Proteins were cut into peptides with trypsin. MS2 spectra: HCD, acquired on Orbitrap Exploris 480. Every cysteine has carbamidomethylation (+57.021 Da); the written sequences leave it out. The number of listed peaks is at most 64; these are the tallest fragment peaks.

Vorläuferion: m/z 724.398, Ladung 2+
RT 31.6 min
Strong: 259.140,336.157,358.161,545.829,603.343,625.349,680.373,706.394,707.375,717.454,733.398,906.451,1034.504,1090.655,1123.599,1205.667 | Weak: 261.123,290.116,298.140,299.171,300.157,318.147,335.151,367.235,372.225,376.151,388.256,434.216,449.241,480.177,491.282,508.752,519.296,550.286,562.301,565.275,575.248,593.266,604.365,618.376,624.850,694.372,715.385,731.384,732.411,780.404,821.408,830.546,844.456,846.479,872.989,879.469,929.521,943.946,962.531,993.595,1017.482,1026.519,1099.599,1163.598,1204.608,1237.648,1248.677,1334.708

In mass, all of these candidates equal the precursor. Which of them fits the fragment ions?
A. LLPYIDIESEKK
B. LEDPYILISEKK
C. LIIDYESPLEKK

B, that is, LEDPYILISEKK.

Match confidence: strong
Peaks accounted for: b3 358.16, internal-DPY 376.15, y4 491.28, y9++ 545.83, y10++ 603.34, y5 604.37, y6 717.45, y7 830.55, b7 844.46, y8 993.60, y9 1090.66, y10 1205.67, y11 1334.71